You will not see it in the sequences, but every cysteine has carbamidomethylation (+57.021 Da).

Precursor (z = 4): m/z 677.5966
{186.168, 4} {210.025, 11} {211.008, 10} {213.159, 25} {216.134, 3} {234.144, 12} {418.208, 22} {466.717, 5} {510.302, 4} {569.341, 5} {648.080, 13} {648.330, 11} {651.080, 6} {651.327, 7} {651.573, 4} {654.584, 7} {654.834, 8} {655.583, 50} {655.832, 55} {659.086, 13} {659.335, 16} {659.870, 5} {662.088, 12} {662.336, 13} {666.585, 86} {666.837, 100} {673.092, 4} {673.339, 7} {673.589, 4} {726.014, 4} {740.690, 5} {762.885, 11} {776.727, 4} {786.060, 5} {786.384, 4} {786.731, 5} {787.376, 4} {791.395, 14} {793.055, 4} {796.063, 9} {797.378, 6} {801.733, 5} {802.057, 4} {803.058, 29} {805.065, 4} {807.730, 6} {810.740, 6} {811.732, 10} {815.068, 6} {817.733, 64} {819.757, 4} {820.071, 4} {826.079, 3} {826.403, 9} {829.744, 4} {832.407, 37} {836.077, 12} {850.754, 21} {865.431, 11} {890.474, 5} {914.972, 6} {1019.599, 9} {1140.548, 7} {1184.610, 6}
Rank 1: no confident match
Neutral mass: 2706.357 Da

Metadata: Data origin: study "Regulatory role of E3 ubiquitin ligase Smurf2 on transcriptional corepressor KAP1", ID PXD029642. organism=Homo sapiens. Conditions of this sample: strain: HEK293T; material: cells; genotype: FLAG-KAP1 overexpression. Protein digestion was performed with trypsin. Tandem mass spectra were obtained on Q Exactive by means of HCD fragmentation.